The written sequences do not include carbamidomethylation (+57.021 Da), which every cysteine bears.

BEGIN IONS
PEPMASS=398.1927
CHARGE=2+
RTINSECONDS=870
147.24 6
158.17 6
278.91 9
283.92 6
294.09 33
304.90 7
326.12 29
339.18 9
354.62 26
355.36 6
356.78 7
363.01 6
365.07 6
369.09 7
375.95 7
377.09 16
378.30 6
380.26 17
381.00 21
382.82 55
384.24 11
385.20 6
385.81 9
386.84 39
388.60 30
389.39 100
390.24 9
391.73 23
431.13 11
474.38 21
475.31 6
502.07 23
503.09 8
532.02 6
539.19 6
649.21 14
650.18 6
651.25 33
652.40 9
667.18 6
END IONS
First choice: SGGYHFK - 98%
Modifications: none
Theoretical neutral mass: 794.3711 Da
Precursor error: -0.4 ppm
Matched intensity: 45%
Cleavages seen: 5 of 6
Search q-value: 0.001
Species: Vibrio cholerae
Order taken from the database: G3-Y4
Explained peaks:
| m/z | ion |
|---|---|
| 294.09 | y2+ |
| 326.12 | y5++ |
| 354.62 | y6++ |
| 365.07 | b4+ |
| 389.39 | p-H2O++ |
| 431.13 | y3+ |
| 502.07 | b5+ |
| 503.09 | b5+ isotope |
| 649.21 | b6+ |
| 650.18 | b6+ isotope |
| 651.25 | y5+ |
| 652.40 | y5+ isotope |

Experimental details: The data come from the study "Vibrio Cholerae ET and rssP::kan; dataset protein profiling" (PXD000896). Species sampled: Vibrio cholerae. Recorded for this sample: strain: N16961 (El Tor O1); material: culture supernatant; genotype: wild type; medium: LB broth; fraction: gel segment 10. Digestion was done with trypsin. Instrument = LTQ Orbitrap Velos. Fragment m/z values are accurate only to about 0.5.